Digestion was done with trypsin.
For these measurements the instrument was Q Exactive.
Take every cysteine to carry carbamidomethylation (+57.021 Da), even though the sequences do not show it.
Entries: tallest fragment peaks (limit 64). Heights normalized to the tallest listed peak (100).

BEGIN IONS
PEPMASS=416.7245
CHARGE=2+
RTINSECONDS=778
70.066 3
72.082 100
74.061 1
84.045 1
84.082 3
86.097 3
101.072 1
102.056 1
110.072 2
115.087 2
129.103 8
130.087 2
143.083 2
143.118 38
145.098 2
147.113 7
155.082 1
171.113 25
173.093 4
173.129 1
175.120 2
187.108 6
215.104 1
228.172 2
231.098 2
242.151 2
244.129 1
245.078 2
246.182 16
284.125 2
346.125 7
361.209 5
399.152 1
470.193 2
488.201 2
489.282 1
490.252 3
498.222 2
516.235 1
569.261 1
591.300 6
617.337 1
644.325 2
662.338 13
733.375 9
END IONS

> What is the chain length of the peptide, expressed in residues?
8 residues in total.

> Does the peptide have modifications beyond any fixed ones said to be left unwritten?
No modification to report.

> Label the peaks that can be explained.
147.113: y1 +K | 246.182: y2 +V | 361.209: y3 +D | 490.252: y4 +E | 591.300: y5 +T | 662.338: y6 +A | 733.375: y7 +A | 171.113: b2 +VA | 242.151: b3 +A | 129.103: y1-H2O | 130.087: y1-NH3 | 228.172: y2-H2O | 644.325: y6-H2O | 569.261: b6-H2O | 143.118: a2 | 115.087: int AA-CO | 143.083: int AA | 145.098: int AT-CO | 155.082: int AT-H2O | 173.093: int AT | 187.108: int DV-CO | 215.104: int DV | 231.098: int TE | 244.129: int AAT | 245.078: int ED | 346.125: int TED | 72.082: V immonium | 74.061: T immonium | 84.045: E-H2O immonium | 84.082: K-NH3 immonium | 102.056: E immonium

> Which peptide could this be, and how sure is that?
VAATEDVK (confidence 99%)